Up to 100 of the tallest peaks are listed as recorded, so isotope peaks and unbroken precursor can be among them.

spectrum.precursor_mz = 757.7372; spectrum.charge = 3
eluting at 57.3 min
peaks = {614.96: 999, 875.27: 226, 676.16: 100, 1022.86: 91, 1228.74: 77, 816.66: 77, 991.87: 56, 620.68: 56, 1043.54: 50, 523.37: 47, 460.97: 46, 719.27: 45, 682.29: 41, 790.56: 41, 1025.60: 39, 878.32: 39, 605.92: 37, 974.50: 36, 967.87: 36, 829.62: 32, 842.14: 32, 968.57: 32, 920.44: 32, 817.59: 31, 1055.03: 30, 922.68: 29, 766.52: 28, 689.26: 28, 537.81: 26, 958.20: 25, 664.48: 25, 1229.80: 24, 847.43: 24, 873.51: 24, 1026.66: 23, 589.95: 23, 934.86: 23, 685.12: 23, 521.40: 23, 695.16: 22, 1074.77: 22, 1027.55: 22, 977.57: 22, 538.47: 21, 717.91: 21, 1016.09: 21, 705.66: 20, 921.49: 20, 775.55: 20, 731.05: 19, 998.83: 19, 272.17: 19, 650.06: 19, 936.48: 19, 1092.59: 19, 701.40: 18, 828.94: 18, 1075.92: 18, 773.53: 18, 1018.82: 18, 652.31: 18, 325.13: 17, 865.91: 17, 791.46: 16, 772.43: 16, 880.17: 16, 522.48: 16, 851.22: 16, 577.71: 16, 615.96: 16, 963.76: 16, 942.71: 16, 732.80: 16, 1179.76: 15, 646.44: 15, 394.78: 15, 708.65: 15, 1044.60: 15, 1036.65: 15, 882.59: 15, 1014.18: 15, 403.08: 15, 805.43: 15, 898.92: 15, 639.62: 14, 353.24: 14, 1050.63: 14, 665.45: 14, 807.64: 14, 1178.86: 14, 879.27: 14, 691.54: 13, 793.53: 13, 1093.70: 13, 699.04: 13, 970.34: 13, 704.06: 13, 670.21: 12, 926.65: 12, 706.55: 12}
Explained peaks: y8 at 766.52, y10 at 920.44, y11 at 977.57, y12 at 1074.77, y14 at 1228.74, y14(2+) at 614.96, y15(2+) at 664.48, y20(2+) at 875.27, y23(2+) at 1022.86, b6 at 523.37, b9 at 790.56, b10 at 847.43, b12 at 1043.54, b16(2+) at 676.16, b12-H2O at 1025.60, b9+i at 791.46, y10+i at 921.49, b12-H2O+i at 1026.66, b12+i at 1044.60, y12+i at 1075.92, y14+i at 1229.80
Sequence: (+27.99)-AAGPPTPGLGPVPGPGPGPGPGSVPR [good]
Mods: formylation on the N-terminus
Elemental formula: C102H159N29O30
Calculated monoisotopic mass: 2270.1808 Da
Precursor error: +4.0 ppm
Backbone bonds with an ion: 10 of 25
Organism: Mus musculus
Measured neutral mass: 2270.190 Da

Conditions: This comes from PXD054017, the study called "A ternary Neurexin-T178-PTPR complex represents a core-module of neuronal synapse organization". The study covers Mus musculus and Rattus norvegicus. Sample conditions: material: brain membrane fraction; treatment: affinity purification with anti-RTN4R; method: Orbitrap Elite, CID top10. Digestion enzyme: trypsin. Fragment masses are of low resolution, good to about 0.5 m/z.